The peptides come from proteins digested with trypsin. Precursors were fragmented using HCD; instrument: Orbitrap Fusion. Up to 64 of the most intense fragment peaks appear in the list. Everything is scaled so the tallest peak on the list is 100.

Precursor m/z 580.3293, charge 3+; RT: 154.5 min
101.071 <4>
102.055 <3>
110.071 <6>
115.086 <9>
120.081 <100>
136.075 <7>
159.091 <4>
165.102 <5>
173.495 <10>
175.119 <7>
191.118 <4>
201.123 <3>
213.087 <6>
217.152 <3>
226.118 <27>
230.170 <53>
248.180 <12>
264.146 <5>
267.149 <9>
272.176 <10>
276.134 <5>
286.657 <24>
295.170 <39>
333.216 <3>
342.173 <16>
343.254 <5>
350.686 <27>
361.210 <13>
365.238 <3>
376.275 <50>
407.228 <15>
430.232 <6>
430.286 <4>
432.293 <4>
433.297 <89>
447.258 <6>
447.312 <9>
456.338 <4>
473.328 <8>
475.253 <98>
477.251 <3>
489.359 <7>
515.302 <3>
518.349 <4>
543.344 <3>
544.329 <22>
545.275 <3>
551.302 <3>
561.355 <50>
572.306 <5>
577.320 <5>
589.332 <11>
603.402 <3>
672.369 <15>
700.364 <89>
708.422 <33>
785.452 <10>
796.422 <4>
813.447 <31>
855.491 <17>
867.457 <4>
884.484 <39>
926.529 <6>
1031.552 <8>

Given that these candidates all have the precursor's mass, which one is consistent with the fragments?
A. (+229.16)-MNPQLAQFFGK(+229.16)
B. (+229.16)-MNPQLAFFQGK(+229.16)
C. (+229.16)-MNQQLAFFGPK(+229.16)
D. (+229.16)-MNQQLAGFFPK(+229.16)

Answer B: (+229.16)-MNPQLAFFQGK(+229.16). How many b and y ions match? 11 for A, 14 for B, 4 for C and 4 for D.

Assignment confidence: confident
Peak assignments:
  120.081 imm F
  475.253 b2+
  700.364 b4+
  433.297 y2+
  230.170 whole tag
  561.355 y3+
  376.275 y1+
  884.484 b6+
  708.422 y4+
  813.447 b5+
  226.118 int(PQ)
  544.329 y3-NH3+
  855.491 y5+
  672.369 a4+
  361.210 b1+
  785.452 a5+
  1031.552 b7+
  926.529 y6+
  447.258 a2+
  276.134 int(FQ)
  572.306 b3+
  101.071 imm Q
  796.422 b5-NH3+
  867.457 b6-NH3+
  217.152 y2++
  543.344 y3-H2O+
  333.216 a1+